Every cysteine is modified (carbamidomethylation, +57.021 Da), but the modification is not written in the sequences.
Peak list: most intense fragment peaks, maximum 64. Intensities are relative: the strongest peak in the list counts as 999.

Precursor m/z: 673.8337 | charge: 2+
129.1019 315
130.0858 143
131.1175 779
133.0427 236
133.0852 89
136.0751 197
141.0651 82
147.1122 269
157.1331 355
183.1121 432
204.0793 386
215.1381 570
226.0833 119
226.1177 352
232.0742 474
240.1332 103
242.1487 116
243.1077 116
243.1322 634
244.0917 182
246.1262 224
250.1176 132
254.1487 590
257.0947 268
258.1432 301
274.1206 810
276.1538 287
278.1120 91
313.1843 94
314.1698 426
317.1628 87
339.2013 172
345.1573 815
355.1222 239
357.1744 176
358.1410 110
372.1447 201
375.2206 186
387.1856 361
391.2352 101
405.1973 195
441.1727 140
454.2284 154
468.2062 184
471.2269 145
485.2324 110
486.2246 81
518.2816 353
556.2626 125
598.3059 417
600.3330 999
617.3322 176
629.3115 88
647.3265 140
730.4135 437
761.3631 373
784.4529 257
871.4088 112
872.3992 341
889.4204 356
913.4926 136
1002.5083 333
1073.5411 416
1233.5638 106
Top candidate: ICAIQNELEEK (99%)
Modified residues: only the fixed ones
Elemental formula: C56H95N15O21S
Error: -1.4 ppm
Backbone bonds with an ion: 10 of 10
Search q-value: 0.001
Observed mass: 1345.653 Da
What each peak is:
129.1019 315 y1-18
130.0858 143 y1-17
131.1175 779 ?
133.0427 236 Imm-C(cam)
133.0852 89 ?
136.0751 197 ?
141.0651 82 ?
147.1122 269 y1
157.1331 355 ?
183.1121 432 ?
204.0793 386 ?
215.1381 570 ?
226.0833 119 ?
226.1177 352 ?
232.0742 474 ?
240.1332 103 ?
242.1487 116 ?
243.1077 116 ?
243.1322 634 ?
244.0917 182 ?
246.1262 224 a2
250.1176 132 ?
254.1487 590 ?
257.0947 268 ?
258.1432 301 y2-18
274.1206 810 b2
276.1538 287 y2
278.1120 91 ?
313.1843 94 internal AIQ
314.1698 426 ?
317.1628 87 a3
339.2013 172 ?
345.1573 815 b3
355.1222 239 ?
357.1744 176 internal NEL
358.1410 110 ?
372.1447 201 ?
375.2206 186 ?
387.1856 361 y3-18
391.2352 101 ?
405.1973 195 y3
441.1727 140 ?
454.2284 154 ?
468.2062 184 ?
471.2269 145 ?
485.2324 110 internal IQNE
486.2246 81 ?
518.2816 353 y4
556.2626 125 ?
598.3059 417 ?
600.3330 999 ?
617.3322 176 ?
629.3115 88 y5-18
647.3265 140 y5
730.4135 437 ?
761.3631 373 y6
784.4529 257 ?
871.4088 112 y7-18
872.3992 341 y7-17
889.4204 356 y7
913.4926 136 ?
1002.5083 333 y8
1073.5411 416 y9
1233.5638 106 y10

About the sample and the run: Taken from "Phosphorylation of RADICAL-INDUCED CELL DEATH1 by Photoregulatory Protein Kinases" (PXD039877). Taxonomy: Arabidopsis thaliana. Sample conditions: material: recombinant GST-RCD1 protein; treatment: in vitro kinase assay with GST-PPK4; extract: TiO2 phosphopeptide enrichment. The proteins were cleaved with trypsin. Spectra from Q Exactive HF, fragmentation method HCD.